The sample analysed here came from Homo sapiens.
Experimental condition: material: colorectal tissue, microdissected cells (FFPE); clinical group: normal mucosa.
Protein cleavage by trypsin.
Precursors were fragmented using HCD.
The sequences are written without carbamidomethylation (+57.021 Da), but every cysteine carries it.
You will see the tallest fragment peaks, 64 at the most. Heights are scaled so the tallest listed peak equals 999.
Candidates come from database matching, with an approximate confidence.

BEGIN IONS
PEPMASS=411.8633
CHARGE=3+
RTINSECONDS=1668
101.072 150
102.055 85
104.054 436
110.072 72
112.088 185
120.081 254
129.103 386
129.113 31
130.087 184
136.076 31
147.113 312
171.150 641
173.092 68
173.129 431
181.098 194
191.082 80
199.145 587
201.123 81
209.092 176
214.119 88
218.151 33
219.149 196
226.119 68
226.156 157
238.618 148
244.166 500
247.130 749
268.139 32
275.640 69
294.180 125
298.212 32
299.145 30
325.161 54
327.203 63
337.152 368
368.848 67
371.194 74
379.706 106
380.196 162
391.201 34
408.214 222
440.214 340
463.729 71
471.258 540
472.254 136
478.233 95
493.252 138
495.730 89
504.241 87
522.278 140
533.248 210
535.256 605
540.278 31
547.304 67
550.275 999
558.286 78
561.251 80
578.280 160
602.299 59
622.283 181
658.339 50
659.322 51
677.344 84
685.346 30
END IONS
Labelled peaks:
* 147.113 = y1
* 244.166 = y2
* 391.201 = y3
* 478.233 = y4
* 535.256 = y5
* 440.214 = y8^2+
* 504.241 = y9^2+
* 368.848 = y10^3+
* 129.103 = y1-18
* 130.087 = y1-17
* 226.156 = y2-18
* 327.203 = y3-64
* 471.258 = y5-64
* 602.299 = y6-64
* 659.322 = y7-64
* 408.214 = y8-64^2+
* 495.730 = y9-17^2+
* 209.092 = b2-18
* 337.152 = b3-18
* 493.252 = b4-18
* 247.130 = b4-18^2+
* 550.275 = b5-18
* 275.640 = b5-18^2+
* 102.055 = a1
* 226.119 = int. PQ
* 101.072 = imm(Q)
* 104.054 = imm(M)
* 112.088 = imm(R-17)
* 129.113 = imm(R)
Best hit: EPQRGMGSM(ox)PK
ID confidence: 99%
PTMs: oxidation on M9 | Molecular formula: C49H84N16O17S2 | Theoretical neutral mass: 1232.5642 Da | Explained intensity: 60% | Bond coverage: 8 of 10 | Protein match: Coronin-1B (CORO1B, Q9BR76) | Neutral mass: 1232.568 Da | Residues the ladder does not order: R4-M6